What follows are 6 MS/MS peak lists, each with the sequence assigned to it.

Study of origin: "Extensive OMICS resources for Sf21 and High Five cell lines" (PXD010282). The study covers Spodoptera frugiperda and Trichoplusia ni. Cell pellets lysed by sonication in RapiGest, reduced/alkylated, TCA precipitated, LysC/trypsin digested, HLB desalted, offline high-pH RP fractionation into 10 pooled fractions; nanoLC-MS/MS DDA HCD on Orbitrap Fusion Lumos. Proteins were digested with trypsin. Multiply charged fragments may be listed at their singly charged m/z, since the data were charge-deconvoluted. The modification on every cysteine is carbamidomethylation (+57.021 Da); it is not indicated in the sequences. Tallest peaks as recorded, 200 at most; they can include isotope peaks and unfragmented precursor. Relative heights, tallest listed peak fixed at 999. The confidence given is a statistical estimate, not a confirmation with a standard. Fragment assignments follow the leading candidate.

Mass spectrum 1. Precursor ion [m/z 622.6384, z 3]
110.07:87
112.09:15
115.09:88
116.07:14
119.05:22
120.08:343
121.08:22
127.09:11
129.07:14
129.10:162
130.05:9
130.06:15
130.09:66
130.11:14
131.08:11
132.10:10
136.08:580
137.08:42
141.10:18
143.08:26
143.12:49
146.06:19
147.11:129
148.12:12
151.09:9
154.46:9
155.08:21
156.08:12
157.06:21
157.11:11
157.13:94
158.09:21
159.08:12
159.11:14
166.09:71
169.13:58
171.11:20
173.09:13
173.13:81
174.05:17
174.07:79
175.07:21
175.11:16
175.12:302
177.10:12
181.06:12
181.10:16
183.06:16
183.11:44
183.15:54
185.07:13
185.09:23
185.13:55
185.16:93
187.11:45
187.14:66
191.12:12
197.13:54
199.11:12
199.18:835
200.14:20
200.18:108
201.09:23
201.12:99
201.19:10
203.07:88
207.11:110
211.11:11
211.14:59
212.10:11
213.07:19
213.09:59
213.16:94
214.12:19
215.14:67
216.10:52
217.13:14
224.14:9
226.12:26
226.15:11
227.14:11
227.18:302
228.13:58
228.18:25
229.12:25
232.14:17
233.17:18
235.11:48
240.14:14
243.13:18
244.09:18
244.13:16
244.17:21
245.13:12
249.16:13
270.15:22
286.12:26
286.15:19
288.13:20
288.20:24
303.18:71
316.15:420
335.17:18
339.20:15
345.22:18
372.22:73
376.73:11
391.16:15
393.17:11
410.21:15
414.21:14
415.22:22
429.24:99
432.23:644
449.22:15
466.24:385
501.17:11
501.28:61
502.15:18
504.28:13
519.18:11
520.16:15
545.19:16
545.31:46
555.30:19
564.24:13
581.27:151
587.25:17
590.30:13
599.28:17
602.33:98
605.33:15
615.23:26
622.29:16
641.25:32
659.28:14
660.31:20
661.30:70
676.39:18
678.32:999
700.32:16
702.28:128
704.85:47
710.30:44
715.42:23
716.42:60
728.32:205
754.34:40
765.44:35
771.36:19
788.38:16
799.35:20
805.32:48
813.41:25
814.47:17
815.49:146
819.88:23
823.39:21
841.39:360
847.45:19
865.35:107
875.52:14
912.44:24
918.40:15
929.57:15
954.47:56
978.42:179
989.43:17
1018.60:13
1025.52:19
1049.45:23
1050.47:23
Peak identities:
| m/z | ion |
|---|---|
| 112.09 | imm(R-17) |
| 120.08 | imm(F) |
| 121.08 | imm(F)+i |
| 136.08 | imm(Y) |
| 137.08 | imm(Y)+i |
| 157.11 | y1-18 |
| 157.13 | internal-LA-28 |
| 158.09 | y1-17 |
| 173.13 | internal-LS-28 |
| 175.12 | y1 |
| 183.11 | internal-LS-18 |
| 185.09 | internal-PD-28 |
| 185.13 | internal-LA |
| 199.18 | a2 |
| 200.14 | internal-NL-28 |
| 200.18 | a2+i |
| 201.12 | internal-LS |
| 201.19 | a2+2i |
| 207.11 | internal-SF-28 |
| 213.09 | internal-PD |
| 227.18 | b2 |
| 228.13 | internal-NL |
| 228.18 | b2+i |
| 235.11 | internal-SF |
| 286.15 | y2-17 |
| 303.18 | y2 |
| 449.22 | y3-17 |
| 466.24 | y3 |
| 502.15 | internal-SFE(+23.96)N |
| 564.24 | y4-17 |
| 581.27 | y4 |
| 660.31 | y5-18 |
| 661.30 | y5-17 |
| 678.32 | y5 |
| 710.30 | b6-18 |
| 728.32 | b6 |
| 823.39 | b7-18 |
| 912.44 | b8 |
| 954.47 | y7 |
| 1025.52 | b9 |
Hits:
* LLSFENLALYPDYQR with an aluminium ion in place of three protons (+23.958 Da); the site is not settled (90%)
Neutral mass: 1864.893 Da

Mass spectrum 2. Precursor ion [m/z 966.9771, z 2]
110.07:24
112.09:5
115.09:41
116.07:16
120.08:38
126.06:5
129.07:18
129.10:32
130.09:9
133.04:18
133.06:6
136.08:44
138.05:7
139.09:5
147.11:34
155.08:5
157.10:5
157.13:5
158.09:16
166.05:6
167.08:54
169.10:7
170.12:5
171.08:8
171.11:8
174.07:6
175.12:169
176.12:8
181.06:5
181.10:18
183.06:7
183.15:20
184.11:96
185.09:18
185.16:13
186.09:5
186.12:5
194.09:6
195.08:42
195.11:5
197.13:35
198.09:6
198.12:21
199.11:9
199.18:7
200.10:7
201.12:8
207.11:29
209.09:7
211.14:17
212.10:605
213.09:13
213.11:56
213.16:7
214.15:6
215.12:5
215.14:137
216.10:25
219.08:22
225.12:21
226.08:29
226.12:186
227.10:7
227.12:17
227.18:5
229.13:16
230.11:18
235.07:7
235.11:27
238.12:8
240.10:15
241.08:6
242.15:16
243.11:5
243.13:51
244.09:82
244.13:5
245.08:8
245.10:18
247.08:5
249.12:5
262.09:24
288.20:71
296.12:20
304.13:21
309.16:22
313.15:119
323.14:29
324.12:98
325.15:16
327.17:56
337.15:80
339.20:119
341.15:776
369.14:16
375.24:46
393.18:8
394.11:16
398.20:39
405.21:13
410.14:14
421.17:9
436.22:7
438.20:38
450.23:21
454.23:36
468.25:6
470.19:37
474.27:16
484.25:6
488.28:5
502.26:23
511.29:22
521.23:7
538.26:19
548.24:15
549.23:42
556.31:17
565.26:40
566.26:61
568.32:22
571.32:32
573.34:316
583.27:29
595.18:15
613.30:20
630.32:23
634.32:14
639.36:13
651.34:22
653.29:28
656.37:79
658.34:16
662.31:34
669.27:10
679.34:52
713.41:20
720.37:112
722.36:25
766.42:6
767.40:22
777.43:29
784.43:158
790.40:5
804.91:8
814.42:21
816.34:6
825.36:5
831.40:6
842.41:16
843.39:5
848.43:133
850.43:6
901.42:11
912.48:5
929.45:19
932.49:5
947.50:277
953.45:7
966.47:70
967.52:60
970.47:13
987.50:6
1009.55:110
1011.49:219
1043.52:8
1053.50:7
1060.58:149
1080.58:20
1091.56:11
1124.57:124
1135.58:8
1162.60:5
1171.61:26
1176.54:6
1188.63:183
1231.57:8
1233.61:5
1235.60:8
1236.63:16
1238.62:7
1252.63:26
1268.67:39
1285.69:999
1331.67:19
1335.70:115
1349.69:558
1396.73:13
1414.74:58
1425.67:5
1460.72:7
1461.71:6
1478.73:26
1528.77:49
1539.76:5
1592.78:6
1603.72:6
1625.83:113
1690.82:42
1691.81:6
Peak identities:
| m/z | ion |
|---|---|
| 112.09 | imm(R-17) |
| 136.08 | imm(Y) |
| 158.09 | y1-17 |
| 175.12 | y1 |
| 176.12 | y1+i |
| 215.14 | a2 |
| 225.12 | b2-18 |
| 243.13 | b2 |
| 288.20 | y2 |
| 323.14 | internal-PNE-18 |
| 339.20 | internal-PQL |
| 341.15 | internal-PNE |
| 375.24 | y3 |
| 405.21 | internal-QLY |
| 436.22 | b4-18 |
| 438.20 | internal-PNEP |
| 454.23 | b4 |
| 468.25 | internal-EPQL |
| 502.26 | internal-PQLY |
| 556.31 | y5-17 |
| 565.26 | b5-18 |
| 566.26 | internal-PNEPQ |
| 573.34 | y5 |
| 583.27 | b5 |
| 630.32 | internal-PQLYQ |
| 656.37 | y6-64 |
| 662.31 | b6-18 |
| 679.34 | internal-PNEPQL |
| 720.37 | y6 |
| 784.43 | y7-64 |
| 831.40 | y7-17 |
| 848.43 | y7 |
| 947.50 | y8-64 |
| 1011.49 | y8 |
| 1060.58 | y9-64 |
| 1124.57 | y9 |
| 1235.60 | y10-17 |
| 1252.63 | y10 |
| 1285.69 | y11-64 |
| 1331.67 | y11-18 |
| 1349.69 | y11 |
| 1414.74 | y12-64 |
| 1460.72 | y12-18 |
| 1478.73 | y12 |
| 1528.77 | y13-64 |
| 1592.78 | y13 |
| 1625.83 | y14-64 |
Hits:
* ELPNEPQLYQM(+15.99)PTSIR selected as M+1 (99%)
Chemical formula: C84H134N22O28S; Matched intensity: 57%; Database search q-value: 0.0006; Neutral mass: 1931.940 Da (M+1 peak)

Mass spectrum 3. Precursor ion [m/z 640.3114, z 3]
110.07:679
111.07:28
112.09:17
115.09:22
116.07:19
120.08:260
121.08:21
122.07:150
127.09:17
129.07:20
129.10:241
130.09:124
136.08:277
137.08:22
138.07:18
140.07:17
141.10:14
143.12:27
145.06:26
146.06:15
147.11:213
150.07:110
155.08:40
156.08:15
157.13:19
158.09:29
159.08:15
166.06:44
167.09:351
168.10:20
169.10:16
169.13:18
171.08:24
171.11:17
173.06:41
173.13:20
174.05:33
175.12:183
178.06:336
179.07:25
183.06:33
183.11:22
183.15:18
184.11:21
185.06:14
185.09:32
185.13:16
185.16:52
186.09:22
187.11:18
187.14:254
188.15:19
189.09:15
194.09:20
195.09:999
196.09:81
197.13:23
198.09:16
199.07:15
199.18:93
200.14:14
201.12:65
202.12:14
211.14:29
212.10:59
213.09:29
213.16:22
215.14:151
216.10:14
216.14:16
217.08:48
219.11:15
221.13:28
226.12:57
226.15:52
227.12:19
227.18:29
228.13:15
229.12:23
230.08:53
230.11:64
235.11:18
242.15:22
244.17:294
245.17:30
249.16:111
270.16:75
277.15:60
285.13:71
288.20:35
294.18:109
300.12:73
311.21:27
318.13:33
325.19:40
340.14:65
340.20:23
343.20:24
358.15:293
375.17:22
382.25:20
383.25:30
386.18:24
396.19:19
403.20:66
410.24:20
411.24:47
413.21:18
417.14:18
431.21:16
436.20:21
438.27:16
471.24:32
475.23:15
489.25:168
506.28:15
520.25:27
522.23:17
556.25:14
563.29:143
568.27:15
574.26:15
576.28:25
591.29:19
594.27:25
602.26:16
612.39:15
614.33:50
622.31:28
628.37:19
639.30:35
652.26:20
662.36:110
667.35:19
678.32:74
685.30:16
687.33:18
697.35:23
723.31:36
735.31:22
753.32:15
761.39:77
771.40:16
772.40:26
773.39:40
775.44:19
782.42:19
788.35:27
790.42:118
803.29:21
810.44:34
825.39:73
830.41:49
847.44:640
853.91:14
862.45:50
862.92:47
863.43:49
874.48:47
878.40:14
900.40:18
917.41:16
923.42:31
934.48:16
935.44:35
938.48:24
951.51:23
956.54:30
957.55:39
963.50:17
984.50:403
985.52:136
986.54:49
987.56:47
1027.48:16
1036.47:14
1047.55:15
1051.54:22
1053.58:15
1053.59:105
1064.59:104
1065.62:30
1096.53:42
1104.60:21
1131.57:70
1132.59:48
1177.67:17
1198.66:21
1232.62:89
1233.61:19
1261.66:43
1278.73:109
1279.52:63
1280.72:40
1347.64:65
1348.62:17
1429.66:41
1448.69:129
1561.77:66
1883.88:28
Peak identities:
| m/z | ion |
|---|---|
| 110.07 | imm(H) |
| 111.07 | imm(H)+i |
| 112.09 | imm(R-17) |
| 120.08 | imm(F) |
| 121.08 | imm(F)+i |
| 136.08 | imm(Y) |
| 137.08 | imm(Y)+i |
| 158.09 | y1-17 |
| 167.09 | a2 |
| 168.10 | a2+i |
| 175.12 | y1 |
| 186.09 | internal-GQ |
| 187.14 | internal-LT-28 |
| 188.15 | internal-LT-28+i |
| 189.09 | internal-TD-28 |
| 195.09 | b2 |
| 196.09 | b2+i |
| 197.13 | internal-LT-18 |
| 199.07 | internal-TD-18 |
| 200.14 | internal-QV-28 |
| 215.14 | internal-LT |
| 216.14 | internal-LT+i |
| 217.08 | internal-TD |
| 228.13 | internal-QV |
| 249.16 | internal-YL-28 |
| 277.15 | internal-YL |
| 285.13 | internal-FH |
| 288.20 | y2 |
| 318.13 | internal-TDT |
| 340.14 | b3-18 |
| 358.15 | b3 |
| 375.17 | internal-VGW(+31.99) |
| 386.18 | internal-TFH |
| 431.21 | internal-LTDT |
| 471.24 | b4 |
| 489.25 | y3-17 |
| 506.28 | y3 |
| 556.25 | b10-18^2 |
| 563.29 | y4 |
| 662.36 | y5 |
| 773.39 | y6-17 |
| 788.35 | b7 |
| 790.42 | y6 |
| 830.41 | y7-17 |
| 847.44 | y7 |
| 853.91 | y14-18^2 |
| 862.92 | y14^2 |
| 917.41 | b8-18 |
| 984.50 | y8 |
| 1131.57 | y9 |
| 1232.62 | y10 |
| 1347.64 | y11 |
| 1448.69 | y12 |
| 1561.77 | y13 |
Hits:
* GHYLTDTFHGQVGW(+31.99)IR (90%)
Chemical formula: C87H123N25O25; Matched intensity: 52%; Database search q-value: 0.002; Neutral mass: 1917.912 Da

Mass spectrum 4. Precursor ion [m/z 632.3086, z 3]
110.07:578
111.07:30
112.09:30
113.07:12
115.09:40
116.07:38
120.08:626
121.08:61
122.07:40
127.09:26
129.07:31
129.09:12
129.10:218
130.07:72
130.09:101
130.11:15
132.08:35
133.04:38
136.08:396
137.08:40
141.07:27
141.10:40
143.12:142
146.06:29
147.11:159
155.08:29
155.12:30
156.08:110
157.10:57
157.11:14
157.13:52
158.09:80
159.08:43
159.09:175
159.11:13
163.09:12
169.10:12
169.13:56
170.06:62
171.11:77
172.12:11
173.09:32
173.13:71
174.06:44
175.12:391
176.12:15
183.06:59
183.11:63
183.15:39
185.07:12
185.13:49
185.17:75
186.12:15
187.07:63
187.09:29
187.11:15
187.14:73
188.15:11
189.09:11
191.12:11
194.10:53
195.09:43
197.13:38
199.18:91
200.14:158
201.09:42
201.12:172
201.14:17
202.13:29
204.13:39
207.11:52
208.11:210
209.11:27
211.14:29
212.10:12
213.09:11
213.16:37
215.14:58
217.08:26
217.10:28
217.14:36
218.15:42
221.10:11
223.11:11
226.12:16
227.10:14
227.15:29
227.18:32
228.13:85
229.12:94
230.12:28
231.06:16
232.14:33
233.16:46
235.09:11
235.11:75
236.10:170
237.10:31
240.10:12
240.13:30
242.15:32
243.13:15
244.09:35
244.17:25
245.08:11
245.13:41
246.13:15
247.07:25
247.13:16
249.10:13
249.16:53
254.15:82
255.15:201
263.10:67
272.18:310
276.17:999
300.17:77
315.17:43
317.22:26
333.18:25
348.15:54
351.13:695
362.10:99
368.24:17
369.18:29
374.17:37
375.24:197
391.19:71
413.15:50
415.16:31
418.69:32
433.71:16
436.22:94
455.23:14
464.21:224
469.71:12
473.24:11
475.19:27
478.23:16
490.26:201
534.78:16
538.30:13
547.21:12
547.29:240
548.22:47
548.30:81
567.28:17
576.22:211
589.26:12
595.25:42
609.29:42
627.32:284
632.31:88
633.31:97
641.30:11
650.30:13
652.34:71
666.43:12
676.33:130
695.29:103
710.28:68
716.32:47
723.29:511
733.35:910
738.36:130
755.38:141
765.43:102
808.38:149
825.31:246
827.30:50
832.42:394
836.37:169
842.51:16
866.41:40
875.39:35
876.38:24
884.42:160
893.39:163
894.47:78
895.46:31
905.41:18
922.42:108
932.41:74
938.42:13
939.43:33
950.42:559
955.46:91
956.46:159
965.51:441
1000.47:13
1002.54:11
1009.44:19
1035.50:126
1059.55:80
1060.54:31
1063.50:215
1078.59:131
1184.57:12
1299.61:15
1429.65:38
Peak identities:
| m/z | ion |
|---|---|
| 110.07 | imm(H) |
| 111.07 | imm(H)+i |
| 112.09 | imm(R-17) |
| 120.08 | imm(F) |
| 121.08 | imm(F)+i |
| 129.10 | internal-VG-28 |
| 130.11 | internal-VG-28+i |
| 136.08 | imm(Y) |
| 137.08 | imm(Y)+i |
| 143.12 | internal-IG-28 |
| 157.10 | internal-VG |
| 157.11 | y1-18 |
| 158.09 | y1-17 |
| 159.08 | internal-GE-28 |
| 159.09 | imm(W) |
| 171.11 | internal-IG |
| 172.12 | internal-IG+i |
| 175.12 | y1 |
| 176.12 | y1+i |
| 185.17 | internal-IV-28 |
| 187.07 | internal-GE |
| 189.09 | internal-DT-28 |
| 195.09 | b2 |
| 213.16 | internal-IV |
| 217.08 | internal-DT |
| 228.13 | internal-IGG |
| 244.09 | internal-GEG |
| 276.17 | y2 |
| 374.17 | y3-17 |
| 391.19 | y3 |
| 413.15 | b3 |
| 418.69 | b6^2 |
| 473.24 | y4-17 |
| 490.26 | y4 |
| 547.29 | y5 |
| 548.22 | a4 |
| 576.22 | b4 |
| 676.33 | y6 |
| 695.29 | a5 |
| 716.32 | y7-17 |
| 723.29 | b5 |
| 733.35 | y7 |
| 808.38 | a6 |
| 832.42 | y8 |
| 836.37 | b6 |
| 893.39 | b7 |
| 922.42 | a8 |
| 932.41 | b8-18 |
| 950.42 | b8 |
| 1035.50 | a9 |
| 1059.55 | y11 |
| 1063.50 | b9 |
Hits:
* HGW(+31.99)YFIGGIVGEGVDTR (90%)
Chemical formula: C86H123N23O26; Matched intensity: 50%; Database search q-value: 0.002; Neutral mass: 1893.904 Da

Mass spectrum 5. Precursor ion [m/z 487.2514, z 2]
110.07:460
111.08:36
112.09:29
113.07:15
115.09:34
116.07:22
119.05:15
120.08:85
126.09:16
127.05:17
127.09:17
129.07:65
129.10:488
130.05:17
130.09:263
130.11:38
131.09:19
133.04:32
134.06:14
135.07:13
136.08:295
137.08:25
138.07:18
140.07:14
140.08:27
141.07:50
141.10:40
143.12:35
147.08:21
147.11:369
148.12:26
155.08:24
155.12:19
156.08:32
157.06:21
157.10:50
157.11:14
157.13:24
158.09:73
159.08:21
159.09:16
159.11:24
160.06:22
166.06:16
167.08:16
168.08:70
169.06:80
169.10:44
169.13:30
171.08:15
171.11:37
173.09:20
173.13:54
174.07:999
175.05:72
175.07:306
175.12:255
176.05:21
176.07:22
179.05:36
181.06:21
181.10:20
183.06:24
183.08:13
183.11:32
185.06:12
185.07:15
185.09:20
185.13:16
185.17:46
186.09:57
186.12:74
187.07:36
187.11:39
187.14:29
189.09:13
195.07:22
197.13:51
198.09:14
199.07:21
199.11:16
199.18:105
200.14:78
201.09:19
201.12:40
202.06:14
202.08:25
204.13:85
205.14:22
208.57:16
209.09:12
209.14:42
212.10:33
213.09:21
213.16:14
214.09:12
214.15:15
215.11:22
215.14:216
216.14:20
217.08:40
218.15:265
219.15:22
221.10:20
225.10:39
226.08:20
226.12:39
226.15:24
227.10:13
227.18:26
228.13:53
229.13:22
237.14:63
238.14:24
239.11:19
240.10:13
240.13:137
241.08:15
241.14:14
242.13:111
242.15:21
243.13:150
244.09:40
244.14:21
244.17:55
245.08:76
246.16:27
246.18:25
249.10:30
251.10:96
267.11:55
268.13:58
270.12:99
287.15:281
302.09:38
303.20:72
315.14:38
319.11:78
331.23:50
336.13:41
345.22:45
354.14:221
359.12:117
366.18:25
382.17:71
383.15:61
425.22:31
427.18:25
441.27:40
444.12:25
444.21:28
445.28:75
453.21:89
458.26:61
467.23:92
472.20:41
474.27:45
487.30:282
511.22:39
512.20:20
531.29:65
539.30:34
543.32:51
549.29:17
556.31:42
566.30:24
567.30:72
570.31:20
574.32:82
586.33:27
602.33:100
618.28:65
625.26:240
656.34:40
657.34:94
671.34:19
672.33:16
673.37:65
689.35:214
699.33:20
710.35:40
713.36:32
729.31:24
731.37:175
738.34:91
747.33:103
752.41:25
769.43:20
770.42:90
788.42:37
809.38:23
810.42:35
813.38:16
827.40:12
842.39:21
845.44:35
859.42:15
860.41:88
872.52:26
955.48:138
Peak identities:
| m/z | ion |
|---|---|
| 112.09 | imm(R-17) |
| 157.11 | y1-18 |
| 158.09 | y1-17 |
| 175.12 | y1 |
| 215.14 | a2 |
| 216.14 | a2+i |
| 243.13 | b2 |
| 244.14 | b2+i |
| 246.16 | y2 |
| 345.22 | y3 |
| 474.27 | y4 |
| 531.29 | y5 |
| 602.33 | y6 |
| 713.36 | y7-18 |
| 731.37 | y7 |
| 842.39 | y8-18 |
| 860.41 | y8 |
Hits:
* LEEAGEVAR (90%)
Chemical formula: C40H68N12O16; Matched intensity: 11%; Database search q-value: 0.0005; Neutral mass: 972.488 Da
Further peaks fit a co-eluting peptide: QGVDENIAK, charge 2, m/z 487.25; its peaks: y1 147.11, b2 186.09, y2 218.15, y3 331.23, y4 445.28, y5 574.32, y6 689.35, y7 788.42, y8 845.44

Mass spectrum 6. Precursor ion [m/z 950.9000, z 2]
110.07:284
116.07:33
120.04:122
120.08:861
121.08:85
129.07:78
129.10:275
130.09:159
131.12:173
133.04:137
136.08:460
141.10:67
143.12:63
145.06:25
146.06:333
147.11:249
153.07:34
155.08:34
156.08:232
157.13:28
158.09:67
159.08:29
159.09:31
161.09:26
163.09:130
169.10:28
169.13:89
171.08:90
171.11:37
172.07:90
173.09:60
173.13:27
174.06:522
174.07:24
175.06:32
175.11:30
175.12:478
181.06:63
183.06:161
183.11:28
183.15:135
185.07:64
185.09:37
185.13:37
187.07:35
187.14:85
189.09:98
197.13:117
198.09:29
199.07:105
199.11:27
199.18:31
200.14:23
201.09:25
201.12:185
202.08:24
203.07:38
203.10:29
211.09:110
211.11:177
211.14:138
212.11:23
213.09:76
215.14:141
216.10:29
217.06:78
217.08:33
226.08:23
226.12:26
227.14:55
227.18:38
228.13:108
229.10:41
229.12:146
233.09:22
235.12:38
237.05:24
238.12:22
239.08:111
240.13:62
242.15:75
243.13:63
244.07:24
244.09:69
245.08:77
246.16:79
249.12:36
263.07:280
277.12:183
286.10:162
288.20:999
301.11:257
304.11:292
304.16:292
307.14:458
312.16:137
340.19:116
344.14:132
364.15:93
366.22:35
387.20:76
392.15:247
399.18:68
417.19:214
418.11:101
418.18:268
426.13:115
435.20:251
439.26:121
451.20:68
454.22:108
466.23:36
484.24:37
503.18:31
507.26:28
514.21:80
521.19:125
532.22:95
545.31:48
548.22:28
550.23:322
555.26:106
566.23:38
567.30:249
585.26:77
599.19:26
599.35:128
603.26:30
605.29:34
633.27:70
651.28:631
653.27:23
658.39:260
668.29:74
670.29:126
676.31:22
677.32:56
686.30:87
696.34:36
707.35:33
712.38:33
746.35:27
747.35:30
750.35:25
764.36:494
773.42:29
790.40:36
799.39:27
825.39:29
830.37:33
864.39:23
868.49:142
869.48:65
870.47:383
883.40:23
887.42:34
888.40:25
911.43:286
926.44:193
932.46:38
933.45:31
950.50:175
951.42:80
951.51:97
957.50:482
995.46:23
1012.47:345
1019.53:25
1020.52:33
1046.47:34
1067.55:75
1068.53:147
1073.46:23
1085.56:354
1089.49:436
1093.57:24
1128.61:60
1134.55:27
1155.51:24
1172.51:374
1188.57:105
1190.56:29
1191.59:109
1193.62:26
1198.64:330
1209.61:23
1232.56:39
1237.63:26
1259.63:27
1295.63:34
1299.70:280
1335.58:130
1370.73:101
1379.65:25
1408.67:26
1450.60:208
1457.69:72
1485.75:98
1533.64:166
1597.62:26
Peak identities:
| m/z | ion |
|---|---|
| 120.08 | imm(F) |
| 121.08 | imm(F)+i |
| 129.10 | y1-18 |
| 130.09 | y1-17 |
| 133.04 | imm(C(cam)) |
| 136.08 | imm(Y) |
| 147.11 | y1 |
| 159.09 | imm(W) |
| 304.16 | b2 |
| 307.14 | y2 |
| 387.20 | b3-64 |
| 417.19 | y3-18 |
| 418.18 | y3-17 |
| 426.13 | internal-M(+15.99)DY |
| 435.20 | y3 |
| 451.20 | b3 |
| 548.22 | b4-18 |
| 550.23 | y4 |
| 566.23 | b4 |
| 633.27 | y5-18 |
| 651.28 | y5 |
| 668.29 | y10^2 |
| 746.35 | y6-18 |
| 764.36 | y6 |
| 911.43 | y7 |
| 1012.47 | y8 |
| 1172.51 | y9 |
| 1335.58 | y10 |
| 1450.60 | y11 |
| 1533.64 | y12-64 |
| 1597.62 | y12 |
Hits:
* IW(+3.99)M(+15.99)DYCTFLTDQCK (90%)
Chemical formula: C82H121N19O27S3; Matched intensity: 31%; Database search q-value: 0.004; Neutral mass: 1899.785 Da